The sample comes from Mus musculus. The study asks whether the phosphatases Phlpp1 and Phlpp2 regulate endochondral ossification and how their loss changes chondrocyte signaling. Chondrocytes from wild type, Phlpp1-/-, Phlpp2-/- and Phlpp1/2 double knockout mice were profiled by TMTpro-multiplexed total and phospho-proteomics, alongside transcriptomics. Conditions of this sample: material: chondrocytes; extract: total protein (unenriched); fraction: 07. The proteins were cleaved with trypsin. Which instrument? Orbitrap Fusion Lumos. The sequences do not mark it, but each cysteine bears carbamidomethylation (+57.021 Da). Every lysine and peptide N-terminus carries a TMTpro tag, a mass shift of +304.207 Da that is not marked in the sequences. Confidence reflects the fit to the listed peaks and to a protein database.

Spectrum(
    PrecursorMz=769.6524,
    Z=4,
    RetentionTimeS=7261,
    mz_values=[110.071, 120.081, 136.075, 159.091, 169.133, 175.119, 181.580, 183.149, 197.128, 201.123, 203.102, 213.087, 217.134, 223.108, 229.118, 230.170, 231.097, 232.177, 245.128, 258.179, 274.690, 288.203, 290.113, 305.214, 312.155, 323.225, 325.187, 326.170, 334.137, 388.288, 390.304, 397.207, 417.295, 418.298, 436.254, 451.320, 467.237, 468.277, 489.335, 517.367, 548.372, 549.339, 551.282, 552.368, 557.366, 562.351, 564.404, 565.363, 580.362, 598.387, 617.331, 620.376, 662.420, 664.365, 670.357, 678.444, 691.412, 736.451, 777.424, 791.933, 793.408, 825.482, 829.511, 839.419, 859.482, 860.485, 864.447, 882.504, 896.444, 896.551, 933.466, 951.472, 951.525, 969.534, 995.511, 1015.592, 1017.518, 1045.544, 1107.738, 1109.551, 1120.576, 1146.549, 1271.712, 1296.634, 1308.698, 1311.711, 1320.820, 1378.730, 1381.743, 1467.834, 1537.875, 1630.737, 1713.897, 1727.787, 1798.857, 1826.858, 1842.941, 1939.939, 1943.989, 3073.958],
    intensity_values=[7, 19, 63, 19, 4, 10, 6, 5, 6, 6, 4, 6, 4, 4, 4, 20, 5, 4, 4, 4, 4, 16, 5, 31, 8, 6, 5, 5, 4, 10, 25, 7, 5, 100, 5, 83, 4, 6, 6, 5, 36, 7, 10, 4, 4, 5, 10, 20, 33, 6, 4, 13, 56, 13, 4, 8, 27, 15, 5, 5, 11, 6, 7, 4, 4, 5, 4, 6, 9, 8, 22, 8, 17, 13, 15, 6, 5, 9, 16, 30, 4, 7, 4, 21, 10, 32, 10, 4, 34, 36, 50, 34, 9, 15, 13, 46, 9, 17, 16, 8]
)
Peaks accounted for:
ion	m/z
y1	451.320
y2	580.362
y4	736.451
y12^2+	791.933
y13	1713.897
y14	1842.941
y15	1943.989
b1	418.298
b3	662.420
b4	825.482
b5	882.504
b6	969.534
b11	1630.737
b12	1727.787
b13	1826.858
b14	1939.939
y2-H2O	562.351
b6-H2O	951.525
a1	390.304
a13	1798.857
internal PV-CO	169.133
internal PV	197.128
internal VE-CO	201.123
internal TE-CO	203.102
internal TE-H2O	213.087
internal PF-CO	217.134
internal VE	229.118
internal TE	231.097
internal PF	245.128
internal D(na)PV	334.137
immonium F	120.081
immonium Y	136.075
cleaved tag	305.214
Leading candidate: IPFYGSYTEMDPVIIASEGVEK + a sodium ion in place of a proton (+21.982 Da) (site open)
Est. probability: 0.90
Precursor neutral mass: 3074.580 Da